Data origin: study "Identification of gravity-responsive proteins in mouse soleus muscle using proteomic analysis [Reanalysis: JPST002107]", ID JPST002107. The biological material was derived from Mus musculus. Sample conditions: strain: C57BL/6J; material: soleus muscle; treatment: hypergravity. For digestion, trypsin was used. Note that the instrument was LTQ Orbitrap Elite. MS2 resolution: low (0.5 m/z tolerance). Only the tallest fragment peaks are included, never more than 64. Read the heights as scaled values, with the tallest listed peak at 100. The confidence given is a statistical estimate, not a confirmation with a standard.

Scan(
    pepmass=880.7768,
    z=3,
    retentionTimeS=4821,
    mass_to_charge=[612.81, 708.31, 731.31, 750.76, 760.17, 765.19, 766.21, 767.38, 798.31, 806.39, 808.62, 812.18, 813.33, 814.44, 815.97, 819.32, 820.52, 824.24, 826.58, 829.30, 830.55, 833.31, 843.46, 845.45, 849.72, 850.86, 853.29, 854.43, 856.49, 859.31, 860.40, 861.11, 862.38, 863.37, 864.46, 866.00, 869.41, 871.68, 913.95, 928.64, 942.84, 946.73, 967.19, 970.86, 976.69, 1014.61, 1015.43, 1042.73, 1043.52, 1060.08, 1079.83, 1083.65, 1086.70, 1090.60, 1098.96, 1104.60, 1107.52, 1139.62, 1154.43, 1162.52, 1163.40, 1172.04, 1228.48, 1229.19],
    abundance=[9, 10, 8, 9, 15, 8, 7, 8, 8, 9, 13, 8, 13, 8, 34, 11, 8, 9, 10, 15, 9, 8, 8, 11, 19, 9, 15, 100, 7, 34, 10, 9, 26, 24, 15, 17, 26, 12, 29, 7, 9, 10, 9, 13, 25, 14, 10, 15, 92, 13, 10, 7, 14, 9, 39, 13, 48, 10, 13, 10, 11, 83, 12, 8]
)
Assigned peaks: 1043.52 y20^2+; 1172.04 y22^2+; 1107.52 y21^2+; 849.72 y15^2+; 1014.61 y19^2+; 798.31 b8-NH3; 731.31 y7
Top hit: (cam)-AGLEQGSDAGYLAESQKFGELALTK (outside chance, 20%) / AGLE(cam)QGSDAGYLAESQKFGELALTK (outside chance, 10%)
Precursor neutral mass: 2639.309 Da